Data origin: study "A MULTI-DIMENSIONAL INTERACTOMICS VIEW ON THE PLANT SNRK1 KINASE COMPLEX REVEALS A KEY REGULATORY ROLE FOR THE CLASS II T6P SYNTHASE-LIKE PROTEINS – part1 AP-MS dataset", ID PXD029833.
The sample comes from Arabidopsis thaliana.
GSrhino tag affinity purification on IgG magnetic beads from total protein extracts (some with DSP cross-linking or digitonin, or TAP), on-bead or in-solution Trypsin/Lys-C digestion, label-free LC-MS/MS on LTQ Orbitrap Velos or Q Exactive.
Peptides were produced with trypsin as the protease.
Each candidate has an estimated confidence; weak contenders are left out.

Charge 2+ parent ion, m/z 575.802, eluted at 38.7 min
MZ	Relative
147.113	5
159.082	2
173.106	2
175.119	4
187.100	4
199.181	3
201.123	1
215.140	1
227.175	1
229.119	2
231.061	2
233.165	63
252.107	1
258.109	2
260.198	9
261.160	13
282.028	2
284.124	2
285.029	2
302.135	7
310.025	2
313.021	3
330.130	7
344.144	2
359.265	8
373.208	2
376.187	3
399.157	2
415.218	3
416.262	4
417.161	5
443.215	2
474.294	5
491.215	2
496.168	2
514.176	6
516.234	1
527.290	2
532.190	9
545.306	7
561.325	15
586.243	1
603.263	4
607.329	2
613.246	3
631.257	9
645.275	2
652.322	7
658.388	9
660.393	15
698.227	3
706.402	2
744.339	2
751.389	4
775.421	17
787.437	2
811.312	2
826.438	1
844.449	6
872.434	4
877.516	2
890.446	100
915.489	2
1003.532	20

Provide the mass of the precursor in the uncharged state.
A neutral mass of 1149.589 Da follows from (m/z − 1.00728) × 2.

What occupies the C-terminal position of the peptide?
K = lysine.

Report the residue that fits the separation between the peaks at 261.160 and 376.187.
Gap 115.027: aspartate (D), residue mass 115.027.

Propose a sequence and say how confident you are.
FLDDVSDVLK [99%]

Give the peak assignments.
147.113,y_1
201.123,internal-LD-CO
229.119,internal-LD
231.061,internal-DD
233.165,a_2
260.198,y_2
261.160,b_2
284.124,internal-DVS-H2O
302.135,internal-DVS
330.130,internal-DDV
344.144,internal-LDD
359.265,y_3
376.187,b_3
415.218,internal-SDVL
417.161,internal-DDVS
443.215,internal-LDDV
474.294,y_4
491.215,b_4
561.325,y_5
660.393,y_6
775.421,y_7
872.434,y_8-H2O
890.446,y_8
1003.532,y_9

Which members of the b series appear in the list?
b2, b3 and b4.

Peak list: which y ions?
y1, y2, y3, y4, y5, y6, y7, y8 and y9.

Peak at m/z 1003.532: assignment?
m/z 1003.532, ion y_9, the last 9 residues (LDDVSDVLK), charge 1+.

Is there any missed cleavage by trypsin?
Missed sites: 0.